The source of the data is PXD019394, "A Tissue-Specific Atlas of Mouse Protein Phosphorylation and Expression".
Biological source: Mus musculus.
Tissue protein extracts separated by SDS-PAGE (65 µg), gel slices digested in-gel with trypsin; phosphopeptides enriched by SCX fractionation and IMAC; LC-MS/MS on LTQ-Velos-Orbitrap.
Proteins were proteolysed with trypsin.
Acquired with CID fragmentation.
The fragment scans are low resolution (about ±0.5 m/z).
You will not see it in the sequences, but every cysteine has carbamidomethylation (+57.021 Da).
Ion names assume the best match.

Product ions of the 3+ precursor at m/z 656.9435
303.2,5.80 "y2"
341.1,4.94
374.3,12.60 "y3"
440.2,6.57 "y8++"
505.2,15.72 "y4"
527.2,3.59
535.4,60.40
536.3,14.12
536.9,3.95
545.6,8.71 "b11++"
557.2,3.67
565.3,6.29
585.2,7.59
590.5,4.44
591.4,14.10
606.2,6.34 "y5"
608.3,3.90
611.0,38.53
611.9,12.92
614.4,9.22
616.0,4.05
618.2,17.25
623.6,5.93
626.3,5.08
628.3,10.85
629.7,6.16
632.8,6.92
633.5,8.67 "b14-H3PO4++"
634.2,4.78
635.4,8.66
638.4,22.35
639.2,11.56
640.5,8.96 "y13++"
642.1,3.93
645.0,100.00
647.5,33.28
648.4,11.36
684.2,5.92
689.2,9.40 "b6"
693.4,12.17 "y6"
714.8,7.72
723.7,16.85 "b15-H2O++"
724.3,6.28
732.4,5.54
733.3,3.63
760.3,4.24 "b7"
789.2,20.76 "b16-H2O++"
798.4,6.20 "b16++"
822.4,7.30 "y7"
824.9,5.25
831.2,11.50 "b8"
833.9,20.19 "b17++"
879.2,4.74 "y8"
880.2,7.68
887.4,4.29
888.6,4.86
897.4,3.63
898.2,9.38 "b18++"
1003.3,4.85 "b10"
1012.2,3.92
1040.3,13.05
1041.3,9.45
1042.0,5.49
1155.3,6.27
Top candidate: VPS[Phospho]PPMAAGDSGESTMAQR 90%
Molecular formula: C76H126N23O32PS2; Monoisotopic mass: 1967.8118 Da; Precursor error: -1.6 ppm; Intensity explained: 27%; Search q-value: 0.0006; Organism: Mus musculus